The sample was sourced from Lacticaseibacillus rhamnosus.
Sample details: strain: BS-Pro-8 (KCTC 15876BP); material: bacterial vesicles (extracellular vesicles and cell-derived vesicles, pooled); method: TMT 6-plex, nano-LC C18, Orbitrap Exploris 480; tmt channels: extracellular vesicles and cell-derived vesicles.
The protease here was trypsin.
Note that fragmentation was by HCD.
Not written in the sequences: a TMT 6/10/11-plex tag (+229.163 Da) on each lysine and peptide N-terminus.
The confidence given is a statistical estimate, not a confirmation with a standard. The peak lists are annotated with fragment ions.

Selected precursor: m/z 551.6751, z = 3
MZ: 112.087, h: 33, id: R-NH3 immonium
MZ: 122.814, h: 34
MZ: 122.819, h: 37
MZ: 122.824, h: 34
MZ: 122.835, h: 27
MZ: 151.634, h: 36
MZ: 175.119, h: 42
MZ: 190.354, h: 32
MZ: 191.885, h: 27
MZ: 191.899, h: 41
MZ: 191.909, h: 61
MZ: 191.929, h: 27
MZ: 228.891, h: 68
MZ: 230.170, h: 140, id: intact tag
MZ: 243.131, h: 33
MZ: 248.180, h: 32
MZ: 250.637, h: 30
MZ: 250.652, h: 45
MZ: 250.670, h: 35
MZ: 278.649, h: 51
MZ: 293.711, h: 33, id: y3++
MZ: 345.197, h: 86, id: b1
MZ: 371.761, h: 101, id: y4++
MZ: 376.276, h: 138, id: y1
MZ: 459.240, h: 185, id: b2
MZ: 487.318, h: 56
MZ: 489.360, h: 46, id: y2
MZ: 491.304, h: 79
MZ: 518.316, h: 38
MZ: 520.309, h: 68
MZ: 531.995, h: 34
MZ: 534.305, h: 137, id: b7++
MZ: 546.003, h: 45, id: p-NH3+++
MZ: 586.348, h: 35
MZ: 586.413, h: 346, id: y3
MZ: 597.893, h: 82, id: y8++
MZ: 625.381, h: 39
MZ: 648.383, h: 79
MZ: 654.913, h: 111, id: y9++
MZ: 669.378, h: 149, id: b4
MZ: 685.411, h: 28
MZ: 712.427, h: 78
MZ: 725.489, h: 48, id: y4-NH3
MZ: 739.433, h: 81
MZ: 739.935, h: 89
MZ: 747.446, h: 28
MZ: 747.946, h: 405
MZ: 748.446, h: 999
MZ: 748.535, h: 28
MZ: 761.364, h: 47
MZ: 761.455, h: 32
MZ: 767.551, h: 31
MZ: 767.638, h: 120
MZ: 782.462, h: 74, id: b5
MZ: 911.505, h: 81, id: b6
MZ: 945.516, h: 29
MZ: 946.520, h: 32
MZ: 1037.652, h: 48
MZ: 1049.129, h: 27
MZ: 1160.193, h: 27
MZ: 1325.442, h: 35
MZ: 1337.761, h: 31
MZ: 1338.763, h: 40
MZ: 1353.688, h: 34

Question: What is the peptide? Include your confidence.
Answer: DNPLLERPLK
Confidence: 99%
Other possibilities: none

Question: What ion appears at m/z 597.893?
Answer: The annotation at m/z 597.893 is y8++, which stands for the last 8 residues (PLLERPLK), charge 2+.

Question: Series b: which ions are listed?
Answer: b1, b2, b4, b5, b6 and b7.

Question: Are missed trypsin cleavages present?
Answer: Zero.

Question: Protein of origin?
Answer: Probable phosphoketolase (BWR10_00975, A0A5P5Z944), residues 38 to 47 (not unique: other genes encoding it, 3).